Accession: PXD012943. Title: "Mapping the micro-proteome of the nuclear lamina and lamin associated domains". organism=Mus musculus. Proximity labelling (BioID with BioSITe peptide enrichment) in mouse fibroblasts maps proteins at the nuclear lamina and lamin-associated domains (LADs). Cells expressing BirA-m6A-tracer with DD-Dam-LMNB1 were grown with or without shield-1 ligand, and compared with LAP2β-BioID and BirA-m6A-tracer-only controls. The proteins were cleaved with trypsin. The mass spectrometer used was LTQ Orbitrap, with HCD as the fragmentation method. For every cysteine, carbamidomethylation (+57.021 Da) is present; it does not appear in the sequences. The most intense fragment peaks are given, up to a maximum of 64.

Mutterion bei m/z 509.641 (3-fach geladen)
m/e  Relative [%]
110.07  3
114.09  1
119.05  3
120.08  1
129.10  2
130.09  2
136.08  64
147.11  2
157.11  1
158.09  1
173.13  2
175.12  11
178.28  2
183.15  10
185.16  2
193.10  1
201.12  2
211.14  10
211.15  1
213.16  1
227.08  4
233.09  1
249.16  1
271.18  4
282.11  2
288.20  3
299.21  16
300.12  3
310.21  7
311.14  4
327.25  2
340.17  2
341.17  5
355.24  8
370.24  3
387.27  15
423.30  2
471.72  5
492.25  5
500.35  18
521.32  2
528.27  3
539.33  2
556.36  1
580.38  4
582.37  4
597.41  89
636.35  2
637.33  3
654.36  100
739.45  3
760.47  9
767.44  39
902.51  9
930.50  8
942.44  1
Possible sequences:
1. RVVPSDLYPLVLR	near certain
Modifications: none
Elemental formula: C71H119N19O18
Matched intensity: 89%
Bond coverage: 9 of 12
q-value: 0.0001
Protein match: Nucleolar and coiled-body phosphoprotein 1 (Nolc1, E9Q5C9)
Taxon: Mus musculus
Precursor neutral mass: 1525.901 Da
Fragment assignments: b2-NH3(2+) = 120.08, imm(Y) = 136.08, y1-H2O = 157.11, y1-NH3 = 158.09, y1 = 175.12, int PL-CO = 183.15, int LV-CO = 185.16, int PL = 211.14, int LV = 213.16, y2-NH3 = 271.18, int PSD-H2O = 282.11, y2 = 288.20, y5(2+) = 299.21, int PSD = 300.12, int PLV = 310.21, a3 = 327.25, b3 = 355.24, y3-NH3 = 370.24, y3 = 387.27, int PLVL = 423.30, y4 = 500.35, b5-H2O = 521.32, b5 = 539.33, y5-NH3 = 580.38, y5 = 597.41, b6-H2O = 636.35, b6-NH3 = 637.33, b6 = 654.36, a7 = 739.45, y6 = 760.47, b7 = 767.44, a8 = 902.51, b8 = 930.50